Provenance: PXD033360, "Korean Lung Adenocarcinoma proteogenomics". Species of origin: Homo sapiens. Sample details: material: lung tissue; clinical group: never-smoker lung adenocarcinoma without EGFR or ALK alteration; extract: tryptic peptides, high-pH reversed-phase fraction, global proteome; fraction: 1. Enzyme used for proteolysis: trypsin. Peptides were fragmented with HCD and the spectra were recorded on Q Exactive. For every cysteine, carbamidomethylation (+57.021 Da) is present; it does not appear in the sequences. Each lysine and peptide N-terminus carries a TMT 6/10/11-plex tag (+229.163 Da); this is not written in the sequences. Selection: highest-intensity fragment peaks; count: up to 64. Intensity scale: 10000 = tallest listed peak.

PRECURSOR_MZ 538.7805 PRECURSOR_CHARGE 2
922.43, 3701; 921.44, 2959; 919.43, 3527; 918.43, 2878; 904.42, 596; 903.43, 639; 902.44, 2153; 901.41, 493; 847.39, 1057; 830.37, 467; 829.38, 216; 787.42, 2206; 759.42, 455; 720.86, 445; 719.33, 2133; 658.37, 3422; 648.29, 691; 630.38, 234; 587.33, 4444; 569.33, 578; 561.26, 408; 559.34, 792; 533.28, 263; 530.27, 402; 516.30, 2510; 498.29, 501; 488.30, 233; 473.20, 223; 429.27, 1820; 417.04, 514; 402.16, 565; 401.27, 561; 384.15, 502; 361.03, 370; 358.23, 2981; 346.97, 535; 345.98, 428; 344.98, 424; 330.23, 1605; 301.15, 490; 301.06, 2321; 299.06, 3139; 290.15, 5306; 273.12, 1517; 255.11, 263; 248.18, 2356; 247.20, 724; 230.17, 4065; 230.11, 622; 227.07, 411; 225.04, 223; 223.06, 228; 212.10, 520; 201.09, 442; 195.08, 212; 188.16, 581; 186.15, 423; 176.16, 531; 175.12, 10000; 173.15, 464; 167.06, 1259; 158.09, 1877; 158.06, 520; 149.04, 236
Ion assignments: y1 +R = 175.12, y2 +D = 290.15, y5 +AAE = 561.26, y6 +S = 648.29, y7 +A = 719.33, b1 +Q = 358.23, b2 +A = 429.27, b3 +S = 516.30, b4 +A = 587.33, b5 +A = 658.37, b6 +E = 787.42, b7 +D = 902.44, y1-NH3 = 158.09, y2-NH3 = 273.12, y3-NH3 = 402.16, y4-NH3 = 473.20, b3-H2O = 498.29, b4-H2O = 569.33, a1 = 330.23, a2 = 401.27, a3 = 488.30, a4 = 559.34, a5 = 630.38, a6 = 759.42, p-NH3^2+ = 530.27, AE internal = 201.09, ASA-H2O internal = 212.10, ASA internal = 230.11, ASAA internal = 301.15, intact tag = 230.17
Shortlist:
* QASAAEDR (99%)
Modifications: only the fixed ones | Chemical formula: C40[13C]4H74N13[15N]O17 | Intensity explained: 61% | Bonds covered: 7 of 7 | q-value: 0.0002 | Protein's organism: Homo sapiens | Order taken from the database: none